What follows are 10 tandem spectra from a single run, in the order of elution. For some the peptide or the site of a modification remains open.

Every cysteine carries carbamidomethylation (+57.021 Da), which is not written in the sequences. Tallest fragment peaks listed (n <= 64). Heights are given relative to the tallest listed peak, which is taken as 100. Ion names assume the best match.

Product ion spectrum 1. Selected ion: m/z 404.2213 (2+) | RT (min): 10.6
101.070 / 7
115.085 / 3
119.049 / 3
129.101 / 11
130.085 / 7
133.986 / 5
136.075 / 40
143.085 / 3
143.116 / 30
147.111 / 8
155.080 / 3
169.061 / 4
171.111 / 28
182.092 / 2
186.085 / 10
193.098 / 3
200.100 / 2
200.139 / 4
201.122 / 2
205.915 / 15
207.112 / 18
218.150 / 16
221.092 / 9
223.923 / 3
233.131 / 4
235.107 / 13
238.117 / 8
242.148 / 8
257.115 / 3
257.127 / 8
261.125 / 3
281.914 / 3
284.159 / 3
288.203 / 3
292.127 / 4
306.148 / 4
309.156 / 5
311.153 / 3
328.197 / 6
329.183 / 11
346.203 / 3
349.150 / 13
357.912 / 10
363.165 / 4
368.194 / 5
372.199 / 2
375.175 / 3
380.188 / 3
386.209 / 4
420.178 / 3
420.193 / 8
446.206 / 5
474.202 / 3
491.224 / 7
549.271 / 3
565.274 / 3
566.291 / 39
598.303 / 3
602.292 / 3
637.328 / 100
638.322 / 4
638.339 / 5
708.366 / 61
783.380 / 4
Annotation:
147.11  y1
218.15  y2
346.20  y3
566.29  y5
637.33  y6
708.37  y7
171.11  b2
242.15  b3
129.10  y1-H2O
130.09  y1-NH3
200.14  y2-H2O
201.12  y2-NH3
328.20  y3-H2O
329.18  y3-NH3
549.27  y5-NH3
143.12  a2
186.09  internal GQ
193.10  internal YG-CO
200.10  internal QA
207.11  internal AY-CO
221.09  internal YG
235.11  internal AY
257.13  internal GQA
292.13  internal AYG
306.15  internal AAY
349.15  internal YGQ
363.17  internal AAYG
101.07  immonium Q
136.08  immonium Y
638.32  y6 iso1
638.34  y6 iso1
Possible sequences:
1. VAAYGQAK, probability 0.99
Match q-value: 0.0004 | Measured neutral mass: 806.428 Da | Stretches of unproven order: Y4-G5

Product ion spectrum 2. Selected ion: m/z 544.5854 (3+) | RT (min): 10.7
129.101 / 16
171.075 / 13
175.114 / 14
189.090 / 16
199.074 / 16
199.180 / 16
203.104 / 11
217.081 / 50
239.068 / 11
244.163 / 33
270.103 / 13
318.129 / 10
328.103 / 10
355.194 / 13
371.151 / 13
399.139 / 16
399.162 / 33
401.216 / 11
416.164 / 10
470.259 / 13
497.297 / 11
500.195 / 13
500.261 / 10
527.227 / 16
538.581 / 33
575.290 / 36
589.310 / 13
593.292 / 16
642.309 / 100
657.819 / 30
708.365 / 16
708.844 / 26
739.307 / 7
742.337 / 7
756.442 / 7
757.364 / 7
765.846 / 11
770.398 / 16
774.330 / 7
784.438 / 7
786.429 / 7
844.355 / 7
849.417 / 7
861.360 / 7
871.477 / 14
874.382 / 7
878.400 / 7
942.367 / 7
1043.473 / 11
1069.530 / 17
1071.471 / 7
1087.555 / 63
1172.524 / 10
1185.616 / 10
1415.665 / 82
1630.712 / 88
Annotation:
244.16  y2
642.31  y6
770.40  y7
500.26  y9++
593.29  y11++
657.82  y12++
1415.67  y13
765.85  y14++
217.08  b2
318.13  b3
129.10  y1-H2O
355.19  y3-H2O
199.07  b2-H2O
500.20  b5-H2O
189.09  a2
538.58  prec-H2O+++
270.10  internal PGD
Possible sequences:
1. TDTEADQTKPGDEPK, probability 0.99
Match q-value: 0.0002 | Measured neutral mass: 1630.734 Da | Stretches of unproven order: A5-D6, Q7-T8, P10-E13, P14-K15

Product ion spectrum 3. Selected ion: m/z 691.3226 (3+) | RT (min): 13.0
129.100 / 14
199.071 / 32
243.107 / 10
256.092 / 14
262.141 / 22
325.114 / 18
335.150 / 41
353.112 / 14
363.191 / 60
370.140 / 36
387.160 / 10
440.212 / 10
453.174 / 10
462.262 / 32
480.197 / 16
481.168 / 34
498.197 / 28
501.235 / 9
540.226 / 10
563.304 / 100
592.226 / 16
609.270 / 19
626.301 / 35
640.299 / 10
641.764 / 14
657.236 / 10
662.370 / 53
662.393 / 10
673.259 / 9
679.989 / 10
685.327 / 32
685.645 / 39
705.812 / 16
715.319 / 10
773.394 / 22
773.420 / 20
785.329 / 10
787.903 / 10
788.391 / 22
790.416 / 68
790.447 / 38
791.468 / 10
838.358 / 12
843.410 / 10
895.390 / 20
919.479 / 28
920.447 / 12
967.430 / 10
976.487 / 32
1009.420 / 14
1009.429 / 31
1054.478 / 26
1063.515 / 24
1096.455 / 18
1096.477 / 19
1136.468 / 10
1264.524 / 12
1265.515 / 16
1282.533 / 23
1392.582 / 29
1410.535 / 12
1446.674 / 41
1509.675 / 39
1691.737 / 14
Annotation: no ion series assigned
Possible sequences: unidentified
Measured neutral mass: 2070.946 Da

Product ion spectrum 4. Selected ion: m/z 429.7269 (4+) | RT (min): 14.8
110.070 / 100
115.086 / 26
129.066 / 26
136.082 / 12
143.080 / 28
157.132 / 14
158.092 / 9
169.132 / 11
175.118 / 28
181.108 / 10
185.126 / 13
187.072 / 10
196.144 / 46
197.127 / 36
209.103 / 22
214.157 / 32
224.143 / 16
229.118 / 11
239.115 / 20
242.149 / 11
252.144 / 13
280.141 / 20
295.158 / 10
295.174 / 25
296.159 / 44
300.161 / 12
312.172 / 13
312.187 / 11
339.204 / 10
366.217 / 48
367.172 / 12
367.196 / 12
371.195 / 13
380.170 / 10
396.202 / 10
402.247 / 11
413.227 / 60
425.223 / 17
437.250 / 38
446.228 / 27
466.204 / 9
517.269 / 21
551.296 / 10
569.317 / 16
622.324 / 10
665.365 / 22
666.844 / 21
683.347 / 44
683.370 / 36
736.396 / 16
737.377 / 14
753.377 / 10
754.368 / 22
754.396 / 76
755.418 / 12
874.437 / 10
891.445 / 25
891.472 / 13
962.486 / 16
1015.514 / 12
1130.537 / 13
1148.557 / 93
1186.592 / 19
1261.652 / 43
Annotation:
175.12  y1
312.17  y2
413.23  y3
569.32  y5
683.35  y6
252.14  y7+++
891.45  y8
446.23  y8++
1148.56  y11
1261.65  y12
666.84  y13++
242.15  b2
683.37  b7
754.40  b8
962.49  b10
517.27  b11++
158.09  y1-NH3
295.16  y2-NH3
396.20  y3-NH3
551.30  y5-H2O
874.44  y8-NH3
622.32  y12-H2O++
224.14  b2-H2O
295.17  b3-H2O
296.16  b3-NH3
366.22  b4-H2O
367.20  b4-NH3
437.25  b5-H2O
665.37  b7-H2O
736.40  b8-H2O
737.38  b8-NH3
1015.51  b11-H2O
1130.54  b12-NH3
1186.59  b13-H2O
214.16  a2
425.22  prec-H2O++++
115.09  internal AA-CO
143.08  internal AA
157.13  internal IA-CO
181.11  internal AH-CO
185.13  internal IA
187.07  internal DA
209.10  internal AH
229.12  internal LD
239.12  internal TH
280.14  internal AAH
371.20  internal AALD
380.17  internal HANG
110.07  immonium H
Possible sequences:
1. QIAAALDAAHANGVTHR, probability 0.99
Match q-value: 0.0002 | Measured neutral mass: 1714.878 Da | Stretches of unproven order: Q1-I2, G13-V14

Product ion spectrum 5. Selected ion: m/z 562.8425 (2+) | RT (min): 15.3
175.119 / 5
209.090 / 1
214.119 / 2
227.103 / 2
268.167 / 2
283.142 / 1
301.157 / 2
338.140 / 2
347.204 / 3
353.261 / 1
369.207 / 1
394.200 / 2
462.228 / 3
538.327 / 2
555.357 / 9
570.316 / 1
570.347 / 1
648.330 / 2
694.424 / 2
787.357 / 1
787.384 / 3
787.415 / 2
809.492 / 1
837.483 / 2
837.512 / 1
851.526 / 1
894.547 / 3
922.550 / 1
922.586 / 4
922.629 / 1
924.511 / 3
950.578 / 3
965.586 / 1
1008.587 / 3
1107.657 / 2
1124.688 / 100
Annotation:
175.12  y1
555.36  y5
214.12  b2
301.16  b3
570.35  b5
837.48  b8
950.58  b9
538.33  y5-NH3
694.42  y6-NH3
894.55  y8-NH3
1008.59  y9-NH3
283.14  b3-H2O
809.49  a8
922.59  a9
1124.69  prec
Possible sequences:
1. VNSIRPGLIR, probability 0.85
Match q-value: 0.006 | Measured neutral mass: 1123.670 Da | Stretches of unproven order: V1-N2, I4-R5, P6-L8

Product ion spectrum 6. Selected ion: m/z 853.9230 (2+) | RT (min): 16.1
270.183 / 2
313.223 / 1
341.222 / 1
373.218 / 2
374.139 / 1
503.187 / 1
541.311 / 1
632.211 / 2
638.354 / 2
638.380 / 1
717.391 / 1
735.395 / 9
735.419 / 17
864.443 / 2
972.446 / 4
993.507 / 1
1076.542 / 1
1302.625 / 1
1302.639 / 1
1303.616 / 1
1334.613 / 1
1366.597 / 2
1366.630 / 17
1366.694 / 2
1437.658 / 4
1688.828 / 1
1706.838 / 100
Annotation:
373.22  y3
541.31  y5
638.35  y6
735.42  y7
864.44  y8
993.51  y9
1366.63  y12
1437.66  y13
270.18  b3
341.22  b4
972.45  b9
1334.61  b13
717.39  y7-H2O
1076.54  y10-CH4SO
1302.64  y12-CH4SO
313.22  a4
1706.84  prec
374.14  internal PEM(+15.99)
503.19  internal PEM(+15.99)E
Possible sequences:
1. VGLAPEM(+15.99)EEPPPATPR, probability 0.99
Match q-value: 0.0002 | Measured neutral mass: 1705.831 Da | Stretches of unproven order: V1-L3, P5-M7, P12-A13, T14-R16

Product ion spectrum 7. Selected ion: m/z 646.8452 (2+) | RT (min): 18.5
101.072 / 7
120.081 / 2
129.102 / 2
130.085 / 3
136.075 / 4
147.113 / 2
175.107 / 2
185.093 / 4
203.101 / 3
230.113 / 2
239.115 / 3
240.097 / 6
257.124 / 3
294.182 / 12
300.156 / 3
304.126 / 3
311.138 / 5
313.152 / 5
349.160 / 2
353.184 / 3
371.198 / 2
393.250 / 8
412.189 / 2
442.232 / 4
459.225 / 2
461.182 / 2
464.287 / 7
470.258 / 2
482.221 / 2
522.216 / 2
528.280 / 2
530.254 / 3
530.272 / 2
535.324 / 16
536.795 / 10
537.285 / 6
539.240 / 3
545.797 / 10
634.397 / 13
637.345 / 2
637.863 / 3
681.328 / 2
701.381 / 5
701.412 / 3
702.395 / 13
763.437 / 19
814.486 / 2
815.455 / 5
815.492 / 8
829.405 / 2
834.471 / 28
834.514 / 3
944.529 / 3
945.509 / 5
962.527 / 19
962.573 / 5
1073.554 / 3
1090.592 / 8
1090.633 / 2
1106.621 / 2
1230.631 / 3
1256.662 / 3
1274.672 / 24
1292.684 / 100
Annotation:
147.11  y1
294.18  y2
393.25  y3
464.29  y4
535.32  y5
634.40  y6
763.44  y7
834.47  y8
962.53  y9
1090.59  y10
545.80  y10++
203.10  b2
459.23  b4
530.25  b5
829.41  b8
129.10  y1-H2O
130.09  y1-NH3
944.53  y9-H2O
945.51  y9-NH3
1073.55  y10-NH3
536.80  y10-H2O++
537.29  y10-NH3++
185.09  b2-H2O
313.15  b3-H2O
175.11  a2
1292.68  prec
230.11  internal TQ
257.12  internal QQ
300.16  internal AEV
371.20  internal AEVA
101.07  immonium Q
120.08  immonium F
Possible sequences:
1. TTQQAEVAAVFK, probability 0.99
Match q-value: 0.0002 | Measured neutral mass: 1291.676 Da | Stretches of unproven order: none

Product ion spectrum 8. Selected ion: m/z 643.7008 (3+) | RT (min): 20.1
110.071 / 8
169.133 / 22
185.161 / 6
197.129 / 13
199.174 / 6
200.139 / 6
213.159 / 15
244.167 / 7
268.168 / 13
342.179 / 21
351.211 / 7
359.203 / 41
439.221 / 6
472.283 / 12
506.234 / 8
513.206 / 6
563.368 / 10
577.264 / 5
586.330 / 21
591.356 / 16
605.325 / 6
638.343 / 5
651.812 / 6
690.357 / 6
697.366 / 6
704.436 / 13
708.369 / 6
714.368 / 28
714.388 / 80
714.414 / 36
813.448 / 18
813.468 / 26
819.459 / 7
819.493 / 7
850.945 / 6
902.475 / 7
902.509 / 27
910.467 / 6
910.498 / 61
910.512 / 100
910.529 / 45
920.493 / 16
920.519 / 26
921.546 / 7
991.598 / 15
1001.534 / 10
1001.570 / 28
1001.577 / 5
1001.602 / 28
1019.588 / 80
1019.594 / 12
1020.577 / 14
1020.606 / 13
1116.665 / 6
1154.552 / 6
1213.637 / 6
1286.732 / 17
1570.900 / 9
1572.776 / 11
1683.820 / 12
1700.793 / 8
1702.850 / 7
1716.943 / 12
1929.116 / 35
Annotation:
359.20  y3
472.28  y4
586.33  y5
714.39  y7
813.45  y8
910.51  y9
1716.94  y17
213.16  b2
591.36  b6
704.44  b7
819.46  b8
920.52  b9
1019.59  b10
1116.67  b11
1286.73  b13
1570.90  b16
342.18  y3-NH3
697.37  y7-NH3
902.51  b9-H2O
1001.58  b10-H2O
185.16  a2
563.37  a6
991.60  a10
169.13  internal VP-CO
197.13  internal VP
268.17  internal PVA
110.07  immonium H
1020.58  b10 iso1
1020.61  b10 iso1
Possible sequences:
1. VLLAGHLDTVPVAGNLPSR, probability 0.99
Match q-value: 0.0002 | Measured neutral mass: 1928.081 Da | Stretches of unproven order: V1-L2, L3-H6, P17-R19

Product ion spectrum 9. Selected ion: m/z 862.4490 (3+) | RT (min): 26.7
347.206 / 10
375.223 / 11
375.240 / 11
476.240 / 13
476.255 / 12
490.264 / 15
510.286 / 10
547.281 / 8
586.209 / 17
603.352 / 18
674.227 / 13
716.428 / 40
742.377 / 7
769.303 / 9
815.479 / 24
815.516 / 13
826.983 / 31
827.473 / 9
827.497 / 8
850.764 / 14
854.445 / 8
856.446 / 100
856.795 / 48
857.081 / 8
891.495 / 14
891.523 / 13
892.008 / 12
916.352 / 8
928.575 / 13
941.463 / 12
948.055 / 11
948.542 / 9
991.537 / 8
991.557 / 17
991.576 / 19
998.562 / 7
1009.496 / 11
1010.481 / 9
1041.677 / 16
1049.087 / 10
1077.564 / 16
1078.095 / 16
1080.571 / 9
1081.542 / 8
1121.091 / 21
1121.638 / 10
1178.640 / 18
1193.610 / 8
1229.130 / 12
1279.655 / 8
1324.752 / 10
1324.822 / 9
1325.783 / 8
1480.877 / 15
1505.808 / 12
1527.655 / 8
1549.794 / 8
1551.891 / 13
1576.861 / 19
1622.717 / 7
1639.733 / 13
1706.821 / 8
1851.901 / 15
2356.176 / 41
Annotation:
375.24  y3
490.26  y4
603.35  y5
716.43  y6
815.52  y7
928.58  y8
1041.68  y9
1324.75  y12
1480.88  y13
1551.89  y14
826.98  y15++
891.52  y16++
948.06  y17++
991.58  y18++
1049.09  y19++
1077.56  y20++
1121.09  y21++
2356.18  y22
1178.64  y22++
1229.13  y23++
586.21  b6-H2O
674.23  b7-NH3
916.35  b9-NH3
1527.66  b15-NH3
1639.73  b16-H2O
1851.90  b18-H2O
856.45  prec-H2O+++
856.80  prec-NH3+++
510.29  internal PADLL
827.47  y15++ iso1
827.50  y15++ iso1
948.54  y17++ iso1
Possible sequences:
1. QTDSGDSLETARPADLLVLLDSLR, probability 0.99
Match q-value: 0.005 | Measured neutral mass: 2584.325 Da | Stretches of unproven order: P13-D15, S22-R24

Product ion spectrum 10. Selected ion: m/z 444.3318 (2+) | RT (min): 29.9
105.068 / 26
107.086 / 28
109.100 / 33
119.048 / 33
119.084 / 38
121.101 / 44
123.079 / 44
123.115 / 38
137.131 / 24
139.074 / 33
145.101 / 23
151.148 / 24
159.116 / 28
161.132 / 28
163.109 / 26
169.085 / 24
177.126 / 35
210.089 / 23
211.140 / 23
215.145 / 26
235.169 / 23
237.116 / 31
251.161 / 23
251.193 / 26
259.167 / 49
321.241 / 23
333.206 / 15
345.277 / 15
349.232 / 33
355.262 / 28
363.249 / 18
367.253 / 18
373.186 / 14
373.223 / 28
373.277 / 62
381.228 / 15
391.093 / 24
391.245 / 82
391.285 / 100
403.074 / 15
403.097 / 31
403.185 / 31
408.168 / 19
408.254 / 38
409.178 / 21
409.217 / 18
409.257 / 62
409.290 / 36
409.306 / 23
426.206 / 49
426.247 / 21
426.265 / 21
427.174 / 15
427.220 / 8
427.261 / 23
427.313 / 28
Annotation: no ion series assigned
Possible sequences: unknown
Measured neutral mass: 886.649 Da

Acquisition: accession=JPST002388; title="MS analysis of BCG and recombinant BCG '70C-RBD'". The study checks expression of a recombinant fusion protein (MPB70 C-terminal region with the SARS-CoV-2 spike receptor-binding domain) in Mycobacterium bovis BCG. Culture filtrate and cell lysate of parental BCG and recombinant BCG 70C-RBD were separated by SDS-PAGE, and bands near 40 and 60 kDa were analysed by LC-MS/MS. The sample: organism: Mycobacterium bovis BCG; medium: Sauton medium; extract: SDS-PAGE gel band, in-gel trypsin digest. Digested with trypsin. Measurements were performed with TripleTOF 5600 as the instrument.